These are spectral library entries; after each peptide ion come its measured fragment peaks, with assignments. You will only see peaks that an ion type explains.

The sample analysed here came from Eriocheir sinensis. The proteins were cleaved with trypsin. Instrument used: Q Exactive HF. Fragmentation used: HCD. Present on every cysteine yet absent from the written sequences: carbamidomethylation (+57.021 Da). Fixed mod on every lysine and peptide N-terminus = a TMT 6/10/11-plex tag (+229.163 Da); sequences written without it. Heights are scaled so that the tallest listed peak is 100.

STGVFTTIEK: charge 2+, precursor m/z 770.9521
120.081 [2] = imm(F)
230.170 [100] = tag ion
289.207 [7] = a(1)
317.202 [27] = b(1)
376.275 [57] = y(1)
418.250 [17] = b(2)
475.270 [19] = b(3)
487.308 [3] = y(2)-H2O
505.317 [29] = y(2)
546.344 [23] = a(4)
574.339 [31] = b(4)
618.402 [9] = y(3)
693.415 [2] = a(5)
719.449 [17] = y(4)
721.408 [16] = b(5)
761.948 [33] = precursor-H2O++
820.498 [23] = y(5)
822.455 [10] = b(6)
905.489 [4] = b(7)-H2O
923.500 [15] = b(7)
967.566 [27] = y(6)
1018.576 [4] = b(8)-H2O
1036.585 [3] = b(8)
1123.657 [15] = y(8)
1165.629 [12] = b(9)
1224.701 [11] = y(9)
Posterior probability: 0.99

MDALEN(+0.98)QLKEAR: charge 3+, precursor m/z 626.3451
101.071 [7] = imm(Q)
102.055 [13] = imm(E)
158.092 [5] = y(1)-NH3
175.119 [25] = y(1)
230.170 [51] = tag ion
244.092 [5] = internal N(+0.98)Q
246.156 [33] = y(2)
361.209 [6] = b(1)
476.238 [22] = b(2)
478.299 [12] = y(6)-H2O++
478.790 [23] = y(6)-NH3++
487.303 [100] = y(6)++
544.815 [16] = y(7)++
547.276 [19] = b(3)
620.339 [7] = precursor-H2O+++
660.358 [16] = b(4)
701.398 [12] = y(10)++
761.407 [4] = a(5)
789.399 [17] = b(5)
816.436 [14] = b(10)++
904.428 [44] = b(6)
1032.478 [5] = b(7)
Posterior probability: 0.98